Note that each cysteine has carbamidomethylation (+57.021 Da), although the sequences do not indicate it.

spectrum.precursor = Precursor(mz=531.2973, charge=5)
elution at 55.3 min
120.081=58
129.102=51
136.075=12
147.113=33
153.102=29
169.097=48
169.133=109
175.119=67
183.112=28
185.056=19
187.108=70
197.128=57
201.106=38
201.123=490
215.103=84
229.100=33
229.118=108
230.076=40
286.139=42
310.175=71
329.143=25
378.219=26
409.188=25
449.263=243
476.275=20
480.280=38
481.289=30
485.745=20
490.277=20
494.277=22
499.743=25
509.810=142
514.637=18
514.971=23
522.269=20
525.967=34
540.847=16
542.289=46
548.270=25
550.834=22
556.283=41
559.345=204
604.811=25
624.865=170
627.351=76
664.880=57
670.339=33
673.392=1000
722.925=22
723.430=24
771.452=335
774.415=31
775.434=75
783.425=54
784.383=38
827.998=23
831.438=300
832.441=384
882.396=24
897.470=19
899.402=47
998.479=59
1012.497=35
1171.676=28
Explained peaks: 175.119: y1+, 509.810: y8++, 559.345: y9++, 624.865: y10++, 673.392: y11++, 449.263: y11+++, 722.925: y12++, 771.452: y13++, 514.637: y13+++, 827.998: y14++, 215.103: b2+, 329.143: b3+, 998.479: b9+, 499.743: b9++, 556.283: b10++, 604.811: b11++, 550.834: y9-NH3++, 664.880: y11-NH3++, 187.108: a2+, 169.133: internal-PV-CO, 197.128: internal-PV, 201.106: internal-PM-CO, 229.100: internal-PM, 230.076: internal-DN, 670.339: internal-PDSEKL, 120.081: imm F, 514.971: y13+++ M+1, 723.430: y12++ M+1
First choice: VDNPDSEKLIPVPMVGFKELLRR (high, 90%)
Modified residues: none
Chemical formula: C119H198N32O34S
Mass error: +1.2 ppm
Intensity explained: 56%
Source protein: Nucleoporin p54 (NUP54, Q7Z3B4)

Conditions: The sample under study is from Homo sapiens. The proteins underwent trypsin digestion. Fragmentation by HCD.